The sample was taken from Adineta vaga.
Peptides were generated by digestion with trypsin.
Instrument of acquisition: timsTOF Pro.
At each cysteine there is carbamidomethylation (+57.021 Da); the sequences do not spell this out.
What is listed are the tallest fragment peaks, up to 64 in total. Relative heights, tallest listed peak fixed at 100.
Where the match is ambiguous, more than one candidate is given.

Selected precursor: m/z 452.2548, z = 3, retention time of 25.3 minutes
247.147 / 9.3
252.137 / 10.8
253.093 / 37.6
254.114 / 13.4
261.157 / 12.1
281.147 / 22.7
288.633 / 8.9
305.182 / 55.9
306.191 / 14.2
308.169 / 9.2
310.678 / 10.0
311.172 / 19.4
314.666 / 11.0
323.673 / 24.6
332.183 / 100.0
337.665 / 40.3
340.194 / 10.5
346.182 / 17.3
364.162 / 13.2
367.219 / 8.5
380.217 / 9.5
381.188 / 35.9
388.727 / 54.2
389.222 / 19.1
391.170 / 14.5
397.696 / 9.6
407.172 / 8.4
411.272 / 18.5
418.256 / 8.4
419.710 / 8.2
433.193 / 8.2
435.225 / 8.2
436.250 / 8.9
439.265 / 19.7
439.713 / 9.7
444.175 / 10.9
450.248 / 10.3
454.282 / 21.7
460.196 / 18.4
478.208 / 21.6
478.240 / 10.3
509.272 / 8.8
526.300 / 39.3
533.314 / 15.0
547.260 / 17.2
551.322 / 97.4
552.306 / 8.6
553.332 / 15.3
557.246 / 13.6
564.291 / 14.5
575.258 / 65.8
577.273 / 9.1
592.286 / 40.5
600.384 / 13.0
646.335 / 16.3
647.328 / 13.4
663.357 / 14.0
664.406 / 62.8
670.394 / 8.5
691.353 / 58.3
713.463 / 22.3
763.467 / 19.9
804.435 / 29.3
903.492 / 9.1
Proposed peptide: HDKPNVIVFGTK
Estimated confidence: near certain
Next best: nothing close
Modified residues: none | Formula: C62H99N17O17 | Share of listed intensity explained: 51% | Bonds covered: 8 of 11 | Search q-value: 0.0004 | Measured neutral mass: 1353.743 Da | Order taken from the database: H1-D2, G10-K12
Explained peaks:
- y_3 +GTK, 305.18
- y_5 +VF, 551.32
- y_6 +I, 664.41
- y_7 +V, 763.47
- y_8(2+) +N, 439.27
- b_2 +HD, 253.09
- b_3 +K, 381.19
- b_4 +P, 478.24
- b_5 +N, 592.29
- b_6 +V, 691.35
- b_6(2+), 346.18
- b_7 +I, 804.44
- b_8 +V, 903.49
- y_4-NH3, 435.23
- y_5-H2O, 533.31
- b_3-NH3, 364.16
- b_5-NH3, 575.26
- b_6-NH3(2+), 337.67
- a_4, 450.25
- a_5, 564.29
- a_6, 663.36
- VF internal, 247.15
- PNV internal, 311.17
- PNVIVF internal, 670.39